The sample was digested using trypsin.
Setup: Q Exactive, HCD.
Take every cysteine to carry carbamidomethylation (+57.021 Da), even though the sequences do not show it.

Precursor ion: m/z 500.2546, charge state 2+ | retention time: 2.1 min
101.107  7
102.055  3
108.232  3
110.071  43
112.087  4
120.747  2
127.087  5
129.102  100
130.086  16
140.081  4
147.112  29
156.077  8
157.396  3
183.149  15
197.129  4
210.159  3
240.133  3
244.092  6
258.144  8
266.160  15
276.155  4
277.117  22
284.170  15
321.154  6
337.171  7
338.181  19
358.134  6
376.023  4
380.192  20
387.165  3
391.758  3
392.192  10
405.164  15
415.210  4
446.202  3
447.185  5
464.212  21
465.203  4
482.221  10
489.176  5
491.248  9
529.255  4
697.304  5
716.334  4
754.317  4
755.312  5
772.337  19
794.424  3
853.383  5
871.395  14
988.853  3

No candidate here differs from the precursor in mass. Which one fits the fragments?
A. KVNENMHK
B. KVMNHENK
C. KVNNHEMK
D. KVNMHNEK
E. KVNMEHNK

A

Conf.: 0.99
Annotation: 101.11 is a1+ | 102.06 is immonium E | 110.07 is immonium H | 129.10 is y1-H2O+ | 130.09 is y1-NH3+ | 147.11 is y1+ | 210.16 is b2-H2O+ | 266.16 is y2-H2O+ | 284.17 is y2+ | 358.13 is internal NEN | 415.21 is y3+ | 489.18 is internal NENM | 491.25 is prec-H2O++ | 529.26 is y4+ | 716.33 is b6+ | 754.32 is y6-H2O+ | 755.31 is y6-NH3+ | 772.34 is y6+ | 853.38 is b7+ | 871.40 is y7+